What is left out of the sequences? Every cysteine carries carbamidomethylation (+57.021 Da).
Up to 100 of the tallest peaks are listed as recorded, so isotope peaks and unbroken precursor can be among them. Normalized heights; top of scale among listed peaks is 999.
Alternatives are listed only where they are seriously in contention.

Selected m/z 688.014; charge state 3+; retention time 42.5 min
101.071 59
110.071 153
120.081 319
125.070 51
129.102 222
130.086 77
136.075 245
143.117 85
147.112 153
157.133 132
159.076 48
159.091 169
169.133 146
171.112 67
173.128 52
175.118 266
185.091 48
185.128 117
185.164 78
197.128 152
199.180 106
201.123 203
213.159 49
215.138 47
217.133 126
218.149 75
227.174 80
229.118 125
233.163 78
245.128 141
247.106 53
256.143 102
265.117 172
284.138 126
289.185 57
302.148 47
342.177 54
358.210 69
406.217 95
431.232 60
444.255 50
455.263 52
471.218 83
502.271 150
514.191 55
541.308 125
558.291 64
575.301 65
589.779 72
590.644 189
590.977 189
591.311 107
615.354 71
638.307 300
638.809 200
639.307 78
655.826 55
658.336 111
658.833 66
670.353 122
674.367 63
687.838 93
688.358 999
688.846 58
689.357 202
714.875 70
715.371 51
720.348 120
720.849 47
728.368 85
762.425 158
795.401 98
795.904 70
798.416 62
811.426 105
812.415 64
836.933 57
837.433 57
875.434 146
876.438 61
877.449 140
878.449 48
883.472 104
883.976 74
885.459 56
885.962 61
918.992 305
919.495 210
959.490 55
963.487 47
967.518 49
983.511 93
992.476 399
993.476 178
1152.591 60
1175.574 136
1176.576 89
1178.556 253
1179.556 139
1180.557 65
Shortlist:
  EYPPFIYGGAGVHVN(deam)ELAK [95%]
PTMs: deamidation on N15
Formula: C97H140N22O28
Theoretical neutral mass: 2061.0207 Da
Intensity explained: 28%
Backbone bonds with an ion: 11 of 18
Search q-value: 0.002
Peak labels:
110.071 → immonium H
120.081 → immonium F
129.102 → y1-H2O
130.086 → y1-NH3
136.075 → immonium Y
147.112 → y1
201.123 → y2-NH3
218.149 → y2
265.117 → a2
342.177 → PPF internal
358.210 → PFI internal
406.217 → y7++
455.263 → PPFI internal
558.291 → y16+++
575.301 → y5
590.644 → y17+++
590.977 → y17+++ isotope
591.311 → y17+++ 2nd isotope
658.336 → y13++
658.833 → y13++ isotope
674.367 → y6
714.875 → y14++
715.371 → y14++ isotope
811.426 → y7
836.933 → y16++
837.433 → y16++ isotope
885.459 → y17++
885.962 → y17++ isotope
967.518 → y9
1152.591 → y12

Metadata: Conditions of this sample: organism: Homo sapiens; material: ancient dental calculus; protein fraction: insoluble (GuHCl). Digested with trypsin.